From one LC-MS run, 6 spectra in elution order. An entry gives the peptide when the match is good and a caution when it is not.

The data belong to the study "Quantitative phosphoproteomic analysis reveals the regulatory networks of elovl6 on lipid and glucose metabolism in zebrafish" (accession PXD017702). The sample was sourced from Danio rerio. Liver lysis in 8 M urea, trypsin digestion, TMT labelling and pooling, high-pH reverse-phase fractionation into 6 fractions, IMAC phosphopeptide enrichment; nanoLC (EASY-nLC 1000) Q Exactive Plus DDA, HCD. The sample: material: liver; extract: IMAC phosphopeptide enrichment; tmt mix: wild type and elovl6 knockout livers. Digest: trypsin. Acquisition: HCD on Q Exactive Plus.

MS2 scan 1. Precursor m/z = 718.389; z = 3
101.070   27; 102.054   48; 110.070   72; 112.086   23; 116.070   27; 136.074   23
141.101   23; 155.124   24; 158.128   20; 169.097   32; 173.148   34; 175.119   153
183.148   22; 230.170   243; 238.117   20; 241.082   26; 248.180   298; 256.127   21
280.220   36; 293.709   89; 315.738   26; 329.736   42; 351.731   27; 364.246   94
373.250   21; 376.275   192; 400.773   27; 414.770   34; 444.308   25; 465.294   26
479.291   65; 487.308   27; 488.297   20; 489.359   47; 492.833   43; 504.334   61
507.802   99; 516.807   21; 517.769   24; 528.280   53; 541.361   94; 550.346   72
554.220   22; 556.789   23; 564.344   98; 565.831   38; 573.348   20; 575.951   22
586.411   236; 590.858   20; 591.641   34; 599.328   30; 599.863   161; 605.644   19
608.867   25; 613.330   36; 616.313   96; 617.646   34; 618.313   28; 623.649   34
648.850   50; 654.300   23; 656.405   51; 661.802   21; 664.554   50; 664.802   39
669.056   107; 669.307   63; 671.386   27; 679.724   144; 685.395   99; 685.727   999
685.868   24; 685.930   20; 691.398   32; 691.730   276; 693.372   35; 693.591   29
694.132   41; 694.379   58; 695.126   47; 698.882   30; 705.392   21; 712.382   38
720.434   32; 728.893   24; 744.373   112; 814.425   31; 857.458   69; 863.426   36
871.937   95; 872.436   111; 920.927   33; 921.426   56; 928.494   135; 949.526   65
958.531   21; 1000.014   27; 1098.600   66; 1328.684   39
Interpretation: (+229.16)-K(+229.16)AS(+79.97)TEGIAIQGQQGAR
Confidence: probable
Monoisotopic mass: 2152.1407 Da; Explained intensity: 44%; Backbone bonds with an ion: 9 of 15
Explained peaks: 101.070 [imm(Q)], 102.054 [imm(E)], 112.086 [imm(R-NH3)], 175.119 [y1+], 230.170 [tag ion], 329.736 [b2++], 364.246 [b3-H3PO4++], 414.770 [b4-H3PO4++], 479.291 [b5-H3PO4++], 507.802 [b6-H3PO4++], 528.280 [b5++], 556.789 [b6++], 564.344 [b7-H3PO4++], 599.863 [b8-H3PO4++], 613.330 [b7++], 616.313 [y6+], 648.850 [b8++], 656.405 [b9-H3PO4++], 685.727 [precursor-H3PO4+++], 705.392 [b9++], 712.382 [precursor-H2O+++], 720.434 [b10-H3PO4++], 744.373 [y7+], 857.458 [y8+], 928.494 [y9+], 1098.600 [y11+], 1328.684 [y13+]

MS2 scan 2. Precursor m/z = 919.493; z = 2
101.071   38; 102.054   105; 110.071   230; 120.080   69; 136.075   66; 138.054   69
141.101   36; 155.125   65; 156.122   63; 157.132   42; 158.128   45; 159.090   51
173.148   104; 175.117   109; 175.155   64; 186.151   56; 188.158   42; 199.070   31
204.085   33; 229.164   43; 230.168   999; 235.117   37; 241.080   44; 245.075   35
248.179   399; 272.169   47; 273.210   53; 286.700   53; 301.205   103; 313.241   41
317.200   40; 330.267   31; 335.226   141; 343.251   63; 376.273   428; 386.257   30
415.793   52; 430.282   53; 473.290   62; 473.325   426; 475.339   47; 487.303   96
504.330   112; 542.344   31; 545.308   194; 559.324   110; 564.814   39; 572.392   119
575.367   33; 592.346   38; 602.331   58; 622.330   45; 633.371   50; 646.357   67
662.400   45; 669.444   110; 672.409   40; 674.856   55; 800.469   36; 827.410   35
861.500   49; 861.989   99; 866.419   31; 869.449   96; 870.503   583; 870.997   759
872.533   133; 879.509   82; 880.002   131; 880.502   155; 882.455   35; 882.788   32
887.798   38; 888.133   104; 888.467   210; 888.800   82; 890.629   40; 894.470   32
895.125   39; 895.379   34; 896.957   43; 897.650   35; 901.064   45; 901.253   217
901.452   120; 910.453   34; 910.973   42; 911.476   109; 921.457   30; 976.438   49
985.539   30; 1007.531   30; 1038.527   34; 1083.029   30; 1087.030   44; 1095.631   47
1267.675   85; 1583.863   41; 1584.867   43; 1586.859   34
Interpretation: (+229.16)-SLEIQNANVS(+79.97)PK(+229.16)
Confidence: confident
Monoisotopic mass: 1836.9752 Da; Explained intensity: 31%; Backbone bonds with an ion: 8 of 11
Explained peaks: 101.071 [imm(Q)], 102.054 [imm(E)], 230.168 [tag ion], 317.200 [b1+], 376.273 [y1+], 430.282 [b2+], 473.325 [y2+], 542.344 [y3-H3PO4+], 559.324 [b3+], 672.409 [b4+], 800.469 [b5+], 870.503 [precursor-H3PO4++], 910.973 [precursor-NH3++], 985.539 [b7+], 1267.675 [b10-H3PO4+]

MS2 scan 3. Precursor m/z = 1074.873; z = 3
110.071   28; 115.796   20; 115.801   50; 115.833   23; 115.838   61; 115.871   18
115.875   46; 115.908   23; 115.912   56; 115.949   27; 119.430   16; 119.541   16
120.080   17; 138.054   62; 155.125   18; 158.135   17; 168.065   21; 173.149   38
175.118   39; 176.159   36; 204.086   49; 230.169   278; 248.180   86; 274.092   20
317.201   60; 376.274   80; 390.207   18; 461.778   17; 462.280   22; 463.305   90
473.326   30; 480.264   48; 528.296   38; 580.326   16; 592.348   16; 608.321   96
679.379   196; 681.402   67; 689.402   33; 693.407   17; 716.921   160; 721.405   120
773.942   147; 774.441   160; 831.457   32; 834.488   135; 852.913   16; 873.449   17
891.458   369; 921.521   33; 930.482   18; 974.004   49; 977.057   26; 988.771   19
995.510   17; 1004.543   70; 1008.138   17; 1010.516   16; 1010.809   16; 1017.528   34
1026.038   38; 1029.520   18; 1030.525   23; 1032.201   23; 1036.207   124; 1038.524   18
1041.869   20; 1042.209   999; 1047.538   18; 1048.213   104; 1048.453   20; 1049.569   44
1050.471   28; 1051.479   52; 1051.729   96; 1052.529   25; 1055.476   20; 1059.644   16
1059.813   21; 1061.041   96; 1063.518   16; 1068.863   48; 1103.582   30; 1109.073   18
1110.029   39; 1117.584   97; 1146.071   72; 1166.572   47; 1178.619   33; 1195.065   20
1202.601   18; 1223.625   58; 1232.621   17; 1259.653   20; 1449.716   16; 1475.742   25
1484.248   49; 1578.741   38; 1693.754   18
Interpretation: (+229.16)-SYQLISQESES(+79.97)DNAK(+229.16)IPDSESK(+229.16)
Confidence: likely
Close rivals: (+229.16)-SYQLISQES(+79.97)ESDNAK(+229.16)IPDSESK(+229.16) (unlikely)
Localization is not certain.
Explained peaks (best match): 230.169 [tag ion], 317.201 [b1+], 376.274 [y1+], 463.305 [y2+], 480.264 [b2+], 580.326 [a3+], 592.348 [y3+], 608.321 [b3+], 679.379 [y4+], 681.402 [y8++], 693.407 [a4+], 716.921 [y9++], 721.405 [b4+], 773.942 [y10++], 774.441 [y10++ 13C], 831.457 [y11++], 834.488 [b5+], 873.449 [y6-H2O+], 891.458 [y6+], 921.521 [b6+], 930.482 [y13-H3PO4++], 974.004 [y14-H3PO4++], 1004.543 [y7+], 1038.524 [y15-H3PO4++], 1042.209 [precursor-H3PO4+++], 1049.569 [b7+], 1061.041 [b15-H3PO4++], 1068.863 [precursor-H2O+++], 1110.029 [b15++], 1117.584 [b16-H3PO4++], 1146.071 [y17-H3PO4++], 1166.572 [b16++], 1178.619 [b8+], 1195.065 [y17++], 1202.601 [y18-H3PO4++], 1223.625 [b18-H3PO4++], 1578.741 [b12-H3PO4+]

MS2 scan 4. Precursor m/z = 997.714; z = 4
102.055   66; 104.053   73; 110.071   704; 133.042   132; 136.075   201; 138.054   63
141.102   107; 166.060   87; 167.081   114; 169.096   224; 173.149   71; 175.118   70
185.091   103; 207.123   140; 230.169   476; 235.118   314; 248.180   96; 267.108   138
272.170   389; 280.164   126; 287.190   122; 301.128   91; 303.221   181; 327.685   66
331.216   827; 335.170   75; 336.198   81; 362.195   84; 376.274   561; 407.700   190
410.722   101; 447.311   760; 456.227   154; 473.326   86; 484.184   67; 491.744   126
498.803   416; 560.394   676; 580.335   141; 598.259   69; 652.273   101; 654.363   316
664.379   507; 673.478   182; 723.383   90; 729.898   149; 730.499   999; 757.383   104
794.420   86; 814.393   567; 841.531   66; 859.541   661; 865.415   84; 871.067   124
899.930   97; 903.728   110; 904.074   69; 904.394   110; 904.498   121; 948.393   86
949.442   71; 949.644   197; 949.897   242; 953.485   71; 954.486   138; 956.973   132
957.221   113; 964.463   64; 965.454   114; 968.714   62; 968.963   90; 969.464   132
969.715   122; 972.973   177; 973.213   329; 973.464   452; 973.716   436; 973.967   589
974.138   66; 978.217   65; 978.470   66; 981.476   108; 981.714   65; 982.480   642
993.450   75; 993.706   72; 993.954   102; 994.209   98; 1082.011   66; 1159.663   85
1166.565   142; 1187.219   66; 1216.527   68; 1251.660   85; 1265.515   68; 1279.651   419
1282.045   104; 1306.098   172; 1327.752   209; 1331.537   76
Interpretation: (+229.16)-TPPEC(+57.02)PAPSLPHSES(+79.97)MEEDEMPAYHEGLLAK(+229.16)
Confidence: likely
Close rivals: (+229.16)-TPPEC(+57.02)PAPSLPHS(+79.97)ESMEEDEMPAYHEGLLAK(+229.16) (unlikely)
Localization is not certain.
Explained peaks (best match): 102.055 [imm(E)], 104.053 [imm(M)], 110.071 [imm(H)], 133.042 [imm(C(cam))], 136.075 [imm(Y)], 141.102 [int. PA-CO], 167.081 [int. PS-H2O], 169.096 [int. PA], 185.091 [int. PS], 207.123 [int. PH-CO], 230.169 [tag ion], 235.118 [int. PH], 267.108 [int. HE], 301.128 [int. YH], 303.221 [a1+], 331.216 [b1+], 376.274 [y1+], 447.311 [y2+], 484.184 [int. PPEC(+57.02)], 498.803 [y7++], 560.394 [y3+], 580.335 [y8++], 598.259 [int. PAYHE], 652.273 [int. PPEC(+57.02)PA], 654.363 [b4+], 664.379 [y10++], 673.478 [y4+], 729.898 [y11++], 730.499 [y5+], 757.383 [b12++], 794.420 [y12++], 814.393 [b5+], 841.531 [y6-H2O+], 859.541 [y6+], 865.415 [b14++], 899.930 [b15-H3PO4++], 903.728 [y21+++], 954.486 [a7+], 964.463 [b7-H2O+], 965.454 [b16-H3PO4++], 973.213 [precursor-H3PO4++++], 973.464 [precursor-H3PO4++++ 13C], 973.716 [precursor-H3PO4++++ 13C2], 973.967 [precursor-H3PO4++++ 13C3], 982.480 [b7+], 993.450 [precursor-NH3++++], 993.706 [precursor-NH3++++ 13C], 993.954 [precursor-NH3++++ 13C2], 994.209 [precursor-NH3++++ 13C3], 1159.663 [y8+], 1166.565 [b9+], 1216.527 [b20-H3PO4++], 1251.660 [a10+], 1265.515 [b20++], 1279.651 [b10+], 1282.045 [b21-H3PO4++], 1306.098 [y21-H3PO4++], 1327.752 [y10+]

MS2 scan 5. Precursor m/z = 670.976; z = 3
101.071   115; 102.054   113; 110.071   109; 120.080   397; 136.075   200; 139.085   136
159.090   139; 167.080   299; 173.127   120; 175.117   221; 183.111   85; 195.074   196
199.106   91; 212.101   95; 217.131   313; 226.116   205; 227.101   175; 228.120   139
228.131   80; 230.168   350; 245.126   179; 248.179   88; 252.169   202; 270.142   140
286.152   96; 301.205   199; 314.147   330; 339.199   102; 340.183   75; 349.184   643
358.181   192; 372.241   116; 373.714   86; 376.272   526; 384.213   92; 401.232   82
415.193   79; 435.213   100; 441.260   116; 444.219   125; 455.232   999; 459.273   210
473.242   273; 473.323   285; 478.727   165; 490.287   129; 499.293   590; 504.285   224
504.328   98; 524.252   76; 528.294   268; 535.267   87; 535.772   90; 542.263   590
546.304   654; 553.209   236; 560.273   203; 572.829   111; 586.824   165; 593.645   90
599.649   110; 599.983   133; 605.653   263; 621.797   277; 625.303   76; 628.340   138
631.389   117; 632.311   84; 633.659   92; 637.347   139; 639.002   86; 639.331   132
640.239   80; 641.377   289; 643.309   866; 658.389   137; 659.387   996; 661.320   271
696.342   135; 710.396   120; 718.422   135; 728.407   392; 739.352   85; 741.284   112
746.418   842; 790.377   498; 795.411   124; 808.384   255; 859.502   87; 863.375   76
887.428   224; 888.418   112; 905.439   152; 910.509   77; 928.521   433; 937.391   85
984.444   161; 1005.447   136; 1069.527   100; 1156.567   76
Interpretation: (+229.16)-AASSLSLS(+79.97)PFTSPGGS(+79.97)R
Confidence: confident
Monoisotopic mass: 2009.9063 Da; Explained intensity: 49%; Backbone bonds with an ion: 11 of 16
Explained peaks: 120.080 [imm(F)], 175.117 [y1+], 212.101 [int. PGG], 217.131 [int. PF-CO], 228.120 [y5-H3PO4++], 230.168 [tag ion], 245.126 [int. PF], 301.205 [b1+], 358.181 [y4-H3PO4+], 372.241 [b2+], 441.260 [b3-H2O+], 444.219 [y9-H3PO4++], 455.232 [y5-H3PO4+], 459.273 [b3+], 528.294 [b4-H2O+], 542.263 [y6-H3PO4+], 546.304 [b4+], 553.209 [y5+], 631.389 [a5+], 640.239 [y6+], 641.377 [b5-H2O+], 643.309 [y7-H3PO4+], 659.387 [b5+], 718.422 [a6+], 728.407 [b6-H2O+], 741.284 [y7+], 746.418 [b6+], 790.377 [y8-H3PO4+], 859.502 [b7+], 887.428 [y9-H3PO4+], 928.521 [b8-H3PO4+]

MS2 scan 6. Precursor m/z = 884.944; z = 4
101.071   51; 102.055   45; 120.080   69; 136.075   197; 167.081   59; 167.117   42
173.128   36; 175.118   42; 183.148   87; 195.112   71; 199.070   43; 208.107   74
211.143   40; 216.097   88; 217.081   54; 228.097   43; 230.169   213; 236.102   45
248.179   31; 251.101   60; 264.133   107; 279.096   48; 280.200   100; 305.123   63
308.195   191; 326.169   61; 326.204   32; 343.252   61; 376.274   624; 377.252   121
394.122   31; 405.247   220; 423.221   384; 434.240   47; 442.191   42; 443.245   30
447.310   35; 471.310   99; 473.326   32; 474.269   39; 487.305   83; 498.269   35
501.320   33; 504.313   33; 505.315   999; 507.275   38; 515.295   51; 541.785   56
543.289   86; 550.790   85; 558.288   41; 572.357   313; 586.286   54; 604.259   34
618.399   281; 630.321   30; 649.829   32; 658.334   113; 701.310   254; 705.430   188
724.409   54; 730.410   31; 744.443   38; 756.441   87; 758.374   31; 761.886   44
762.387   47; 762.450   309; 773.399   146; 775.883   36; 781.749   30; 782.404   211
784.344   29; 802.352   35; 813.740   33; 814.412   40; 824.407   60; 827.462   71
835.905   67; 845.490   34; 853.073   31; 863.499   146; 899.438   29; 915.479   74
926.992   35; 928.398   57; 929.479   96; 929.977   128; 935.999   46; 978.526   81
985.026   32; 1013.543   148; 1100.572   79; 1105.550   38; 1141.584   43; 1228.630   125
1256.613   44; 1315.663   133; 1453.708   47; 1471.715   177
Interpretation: (+229.16)-LQTPSEQSQSSS(+79.97)PPPLPPIDYDTGSLEK(+229.16)
Confidence: probable
Close rivals: (+229.16)-LQTPSEQSQSS(+79.97)SPPPLPPIDYDTGSLEK(+229.16) (unlikely)
Localization is not certain.
Monoisotopic mass: 3535.7377 Da; Explained intensity: 71%; Backbone bonds with an ion: 19 of 27
Explained peaks (best match): 101.071 [imm(Q)], 102.055 [imm(E)], 136.075 [imm(Y)], 167.117 [int. PP-CO], 183.148 [int. PL-CO], 195.112 [int. PP], 199.070 [int. SE-H2O], 211.143 [int. PL], 216.097 [int. QS], 217.081 [int. SE], 230.169 [tag ion], 251.101 [int. DY-CO], 279.096 [int. DY], 308.195 [int. PPL], 326.169 [int. PID], 343.252 [b1+], 376.274 [y1+], 394.122 [int. DYD], 405.247 [int. PPPL], 423.221 [int. PPID], 442.191 [int. PSEQ], 471.310 [b2+], 487.305 [y2-H2O+], 505.315 [y2+], 572.357 [b3+], 586.286 [int. PPIDY], 604.259 [int. PIDYD], 618.399 [y3+], 701.310 [int. PPIDYD], 705.430 [y4+], 744.443 [y5-H2O+], 756.441 [b5+], 762.450 [y5+], 773.399 [y12-H2O++], 782.404 [y12++], 845.490 [y6-H2O+], 863.499 [y6+], 926.992 [y15-H2O++], 935.999 [y15++], 978.526 [y7+], 1013.543 [b7+], 1100.572 [b8+], 1141.584 [y8+], 1228.630 [b9+], 1256.613 [y9+], 1315.663 [b10+], 1471.715 [b12-H3PO4+]